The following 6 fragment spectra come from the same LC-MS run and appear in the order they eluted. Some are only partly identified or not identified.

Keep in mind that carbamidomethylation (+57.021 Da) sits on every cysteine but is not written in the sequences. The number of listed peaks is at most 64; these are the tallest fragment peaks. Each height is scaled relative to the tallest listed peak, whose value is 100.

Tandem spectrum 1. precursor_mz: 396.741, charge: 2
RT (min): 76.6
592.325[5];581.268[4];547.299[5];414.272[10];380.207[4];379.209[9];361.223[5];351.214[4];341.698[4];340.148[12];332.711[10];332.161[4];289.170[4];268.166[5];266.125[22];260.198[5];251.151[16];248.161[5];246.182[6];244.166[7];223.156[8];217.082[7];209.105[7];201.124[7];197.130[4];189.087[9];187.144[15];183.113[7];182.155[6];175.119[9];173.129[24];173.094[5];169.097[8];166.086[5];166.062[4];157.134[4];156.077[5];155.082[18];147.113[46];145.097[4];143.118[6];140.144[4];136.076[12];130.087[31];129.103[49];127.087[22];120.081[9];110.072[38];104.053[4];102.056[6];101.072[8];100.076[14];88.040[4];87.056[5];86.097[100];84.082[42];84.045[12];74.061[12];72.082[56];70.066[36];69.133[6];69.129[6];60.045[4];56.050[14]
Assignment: AGHLPAVK
How sure: confident
Molecular formula: C36H61N11O9 | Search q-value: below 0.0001
What each peak is: 86.097 [imm(L/I)] | 72.082 [imm(V)] | 129.103 [y1-H2O] | 147.113 [y1] | 84.082 [imm(K-NH3)] | 110.072 [imm(H)] | 70.066 [imm(P)] | 130.087 [y1-NH3] | 266.125 [b3] | 251.151 [int HL] | 332.711 [y6 2+] | 414.272 [y4] | 379.209 [b4] | 223.156 [int HL-CO] | 101.072 [a2] | 169.097 [int PA] | 246.182 [y2] | 547.299 [b6] | 361.223 [y7 2+] | 268.166 [int PAV] | 351.214 [a4]

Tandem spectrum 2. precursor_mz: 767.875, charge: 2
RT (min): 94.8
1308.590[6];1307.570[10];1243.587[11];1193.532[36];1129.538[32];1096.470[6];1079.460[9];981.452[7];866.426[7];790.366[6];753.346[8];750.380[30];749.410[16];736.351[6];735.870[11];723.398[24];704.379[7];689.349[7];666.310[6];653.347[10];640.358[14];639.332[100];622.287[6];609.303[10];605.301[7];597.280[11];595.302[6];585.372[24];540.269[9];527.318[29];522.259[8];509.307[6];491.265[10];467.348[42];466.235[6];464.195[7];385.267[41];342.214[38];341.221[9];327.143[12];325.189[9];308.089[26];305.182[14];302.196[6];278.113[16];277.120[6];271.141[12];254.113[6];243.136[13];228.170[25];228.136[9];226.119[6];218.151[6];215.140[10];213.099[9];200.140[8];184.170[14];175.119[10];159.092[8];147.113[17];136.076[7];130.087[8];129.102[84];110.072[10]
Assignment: VKNPDDLSAETM[Oxidation]AK
How sure: confident
Molecular formula: C63H107N17O25S | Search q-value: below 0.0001
What each peak is: 129.102 [y1-H2O] | 342.214 [b3] | 1193.532 [y11] | 1129.538 [y11-CH4SO] | 228.170 [b2] | 147.113 [y1] | 597.280 [y11 2+] | 735.870 [p-CH4SO 2+] | 1307.570 [y12] | 325.189 [b3-NH3] | 1079.460 [y10-NH3] | 753.346 [y7] | 200.140 [y2-H2O] | 130.087 [y1-NH3] | 981.452 [y9] | 689.349 [y7-CH4SO] | 866.426 [y8] | 218.151 [y2] | 666.310 [y6] | 466.235 [y4] | 1096.470 [y10]

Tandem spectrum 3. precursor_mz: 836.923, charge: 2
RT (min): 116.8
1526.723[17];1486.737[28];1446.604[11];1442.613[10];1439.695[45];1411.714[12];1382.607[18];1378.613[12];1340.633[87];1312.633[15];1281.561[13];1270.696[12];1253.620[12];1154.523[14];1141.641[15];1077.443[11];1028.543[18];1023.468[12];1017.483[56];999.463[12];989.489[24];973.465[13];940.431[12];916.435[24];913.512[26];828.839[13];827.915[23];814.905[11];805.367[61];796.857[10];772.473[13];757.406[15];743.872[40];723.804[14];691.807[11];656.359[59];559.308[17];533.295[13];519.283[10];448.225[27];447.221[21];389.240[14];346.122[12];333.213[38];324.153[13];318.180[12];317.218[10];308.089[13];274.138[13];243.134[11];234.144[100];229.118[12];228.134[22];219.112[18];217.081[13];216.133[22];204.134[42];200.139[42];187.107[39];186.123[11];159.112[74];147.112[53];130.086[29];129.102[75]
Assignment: SVSEELDRTPPEVSK
How sure: confident
Molecular formula: C70H117N19O28 | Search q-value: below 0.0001
What each peak is: 234.144 [y2] | 1340.633 [b12] | 129.102 [y1-H2O] | 159.112 [a2] | 656.359 [y6] | 1017.483 [b9] | 147.112 [y1] | 1439.695 [b13] | 743.872 [y13 2+] | 187.107 [b2] | 333.213 [y3] | 130.086 [y1-NH3] | 1486.737 [y13] | 913.512 [y8] | 989.489 [a9] | 916.435 [b8] | 827.915 [p-H2O 2+] | 216.133 [y2-H2O] | 1028.543 [y9] | 1526.723 [b14] | 559.308 [y5] | 1312.633 [a12] | 757.406 [y7] | 274.138 [b3] | 324.153 [int PPE] | 217.081 [int SE] | 229.118 [int LD] | 346.122 [int SEE] | 999.463 [b9-H2O] | 243.134 [int EL]

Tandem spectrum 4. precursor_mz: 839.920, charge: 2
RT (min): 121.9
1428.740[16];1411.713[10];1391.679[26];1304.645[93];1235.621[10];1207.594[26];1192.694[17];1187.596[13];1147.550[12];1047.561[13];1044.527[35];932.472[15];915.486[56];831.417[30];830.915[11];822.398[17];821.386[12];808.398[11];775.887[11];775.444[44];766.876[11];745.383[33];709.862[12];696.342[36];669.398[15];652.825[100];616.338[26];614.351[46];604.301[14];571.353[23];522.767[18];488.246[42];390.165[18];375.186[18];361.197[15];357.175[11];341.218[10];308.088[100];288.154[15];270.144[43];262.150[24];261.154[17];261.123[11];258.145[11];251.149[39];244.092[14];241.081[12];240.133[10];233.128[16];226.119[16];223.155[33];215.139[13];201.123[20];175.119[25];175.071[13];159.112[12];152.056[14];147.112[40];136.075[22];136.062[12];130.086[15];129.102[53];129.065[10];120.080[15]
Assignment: SSLSPYEGLEKPESR
How sure: confident
Molecular formula: C72H115N19O27 | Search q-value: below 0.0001
What each peak is: 652.825 [y11 2+] | 1304.645 [y11] | 915.486 [y8] | 270.144 [b3-H2O] | 488.246 [y4] | 696.342 [y12 2+] | 1044.527 [y9] | 745.383 [y6] | 1207.594 [y10] | 1391.679 [y12] | 616.338 [y5] | 175.119 [y1] | 262.150 [y2] | 136.075 [imm(Y)] | 201.123 [int SL] | 522.767 [y9 2+] | 375.186 [b4] | 390.165 [int PYE] | 233.128 [int PY-CO] | 288.154 [b3] | 604.301 [y10 2+] | 175.071 [b2] | 357.175 [b4-H2O] | 830.915 [p-H2O 2+] | 261.123 [int PY] | 258.145 [int EK] | 240.133 [int EK-H2O]

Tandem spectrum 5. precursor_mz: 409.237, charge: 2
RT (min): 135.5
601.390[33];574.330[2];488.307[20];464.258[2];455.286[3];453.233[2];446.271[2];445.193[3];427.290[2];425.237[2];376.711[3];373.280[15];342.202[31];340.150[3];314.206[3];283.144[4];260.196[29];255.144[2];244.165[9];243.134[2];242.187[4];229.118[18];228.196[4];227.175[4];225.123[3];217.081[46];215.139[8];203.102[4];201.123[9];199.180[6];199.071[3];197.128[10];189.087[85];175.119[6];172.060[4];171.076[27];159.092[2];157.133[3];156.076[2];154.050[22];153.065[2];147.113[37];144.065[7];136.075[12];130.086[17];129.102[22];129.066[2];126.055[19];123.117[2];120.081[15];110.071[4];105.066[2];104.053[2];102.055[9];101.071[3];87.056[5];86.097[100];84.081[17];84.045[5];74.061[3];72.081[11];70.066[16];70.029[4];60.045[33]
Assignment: SEIDLLK
How sure: leaning
Could also be: SEIDILK (doubtful)
What each peak is (top candidate): 86.097 [imm(L/I)] | 189.087 [a2] | 217.081 [b2] | 147.113 [y1] | 60.045 [a1] | 601.390 [y5] | 342.202 [int IDL] | 260.196 [y2] | 129.102 [y1-H2O] | 488.307 [y4] | 229.118 [int ID] | 130.086 [y1-NH3] | 84.081 [imm(K-NH3)] | 373.280 [y3] | 102.055 [imm(E)] | 201.123 [int ID-CO] | 215.139 [int EI-CO] | 199.180 [int LL-CO] | 84.045 [imm(E-H2O)] | 242.187 [y2-H2O] | 227.175 [int LL] | 225.123 [int EI-H2O] | 199.071 [b2-H2O] | 455.286 [int IDLL] | 445.193 [b4] | 243.134 [int EI]

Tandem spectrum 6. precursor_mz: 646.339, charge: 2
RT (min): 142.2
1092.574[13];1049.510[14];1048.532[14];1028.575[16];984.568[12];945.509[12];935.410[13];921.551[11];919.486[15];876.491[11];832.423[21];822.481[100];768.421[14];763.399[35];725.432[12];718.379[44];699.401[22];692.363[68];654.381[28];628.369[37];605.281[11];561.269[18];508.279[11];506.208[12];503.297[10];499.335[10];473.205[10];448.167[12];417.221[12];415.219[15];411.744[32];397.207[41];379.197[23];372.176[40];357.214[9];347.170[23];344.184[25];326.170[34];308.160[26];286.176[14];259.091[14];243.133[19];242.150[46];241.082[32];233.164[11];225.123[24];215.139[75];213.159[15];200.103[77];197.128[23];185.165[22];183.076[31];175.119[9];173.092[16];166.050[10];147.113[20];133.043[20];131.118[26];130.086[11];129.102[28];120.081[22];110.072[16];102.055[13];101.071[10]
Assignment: AQFLNPM[Oxidation]VEVK
How sure: confident
Molecular formula: C58H94N14O17S | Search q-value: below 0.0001
What each peak is: 200.103 [b2] | 718.379 [y6] | 183.076 [b2-NH3] | 654.381 [y6-CH4SO] | 129.102 [y1-H2O] | 347.170 [b3] | 120.081 [imm(F)] | 832.423 [y7] | 147.113 [y1] | 1028.575 [y9-CH4SO] | 768.421 [y7-CH4SO] | 102.055 [imm(E)] | 1092.574 [y9] | 945.509 [y8] | 130.086 [y1-NH3] | 101.071 [imm(Q)] | 357.214 [y3-H2O]

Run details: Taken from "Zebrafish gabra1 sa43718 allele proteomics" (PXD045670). Sample from Danio rerio. Proteomics of whole brain homogenates from zebrafish larvae carrying the gabra1 sa43718 nonsense allele compared with wildtype siblings. Pools of nine brains per genotype with two biological replicates were analysed to find proteins with abnormal expression after loss of gabra1 function. Experimental condition: material: whole brain homogenate. Protein digestion was performed with trypsin. Tandem mass spectra were obtained on Q Exactive.